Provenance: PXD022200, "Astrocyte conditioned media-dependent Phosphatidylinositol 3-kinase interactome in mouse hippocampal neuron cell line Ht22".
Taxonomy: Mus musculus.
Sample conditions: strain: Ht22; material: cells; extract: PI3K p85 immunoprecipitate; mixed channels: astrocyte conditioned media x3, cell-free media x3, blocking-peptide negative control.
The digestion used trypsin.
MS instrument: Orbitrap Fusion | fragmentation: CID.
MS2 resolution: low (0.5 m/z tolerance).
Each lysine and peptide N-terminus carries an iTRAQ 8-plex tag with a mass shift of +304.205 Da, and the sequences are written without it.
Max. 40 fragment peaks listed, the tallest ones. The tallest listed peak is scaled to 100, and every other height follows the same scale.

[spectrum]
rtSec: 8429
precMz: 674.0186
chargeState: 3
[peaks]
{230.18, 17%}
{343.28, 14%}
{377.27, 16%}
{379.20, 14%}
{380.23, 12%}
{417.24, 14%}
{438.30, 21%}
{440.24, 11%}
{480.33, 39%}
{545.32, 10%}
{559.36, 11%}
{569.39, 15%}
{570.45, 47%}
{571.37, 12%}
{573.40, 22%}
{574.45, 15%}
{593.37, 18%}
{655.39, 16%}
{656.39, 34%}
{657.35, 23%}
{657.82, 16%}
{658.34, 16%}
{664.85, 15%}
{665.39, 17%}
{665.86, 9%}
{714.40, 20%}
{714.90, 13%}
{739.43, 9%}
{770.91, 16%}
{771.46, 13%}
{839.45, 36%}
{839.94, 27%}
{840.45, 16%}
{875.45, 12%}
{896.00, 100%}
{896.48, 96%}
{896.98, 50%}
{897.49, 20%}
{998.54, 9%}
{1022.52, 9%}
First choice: EQQNAFYEILHLPN (almost certain)
Modifications: only the fixed ones
Chemical formula: C85[13C]7H138N23[15N]O27
Calculated mass: 2019.0368 Da
Backbone bonds with an ion: 7 of 13
Taxon: Staphylococcus aureus
Cleavage: one end was not made by the enzyme
Fragment annotation: {"230.18": "y2", "343.28": "y3", "480.33": "y4", "545.32": "b2-NH3", "573.40": "y9++", "593.37": "y5", "657.82": "b8++", "714.40": "b9++", "770.91": "b10++", "839.45": "b11++", "875.45": "b5", "896.00": "b12++", "998.54": "y8", "1022.52": "b6"}